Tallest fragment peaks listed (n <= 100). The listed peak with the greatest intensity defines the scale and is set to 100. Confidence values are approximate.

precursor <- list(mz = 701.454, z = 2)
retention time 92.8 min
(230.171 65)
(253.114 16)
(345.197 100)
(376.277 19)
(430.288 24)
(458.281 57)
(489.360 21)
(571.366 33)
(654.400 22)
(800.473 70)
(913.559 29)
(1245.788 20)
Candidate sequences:
  [+229.1629]-DILTQILK[+229.1629], probability 0.99
Chemical formula: C59[13C]8H118N12[15N]2O17 | Monoisotopic mass: 1400.9008 Da | Cleavages seen: 6 of 7 | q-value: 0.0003 | Residues whose order the peaks leave open: T4-Q5
Assignments:
m/z 230.171: tag ion
m/z 345.197: b1+
m/z 376.277: y1+
m/z 430.288: a2+
m/z 458.281: b2+
m/z 489.360: y2+
m/z 571.366: b3+
m/z 654.400: b4-H2O+
m/z 800.473: b5+
m/z 913.559: b6+

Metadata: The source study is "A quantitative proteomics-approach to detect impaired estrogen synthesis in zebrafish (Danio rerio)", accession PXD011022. Source species: Danio rerio. Sample conditions: material: liver; time: 21 days exposure. Proteolytic enzyme: trypsin. Acquired on Q Exactive.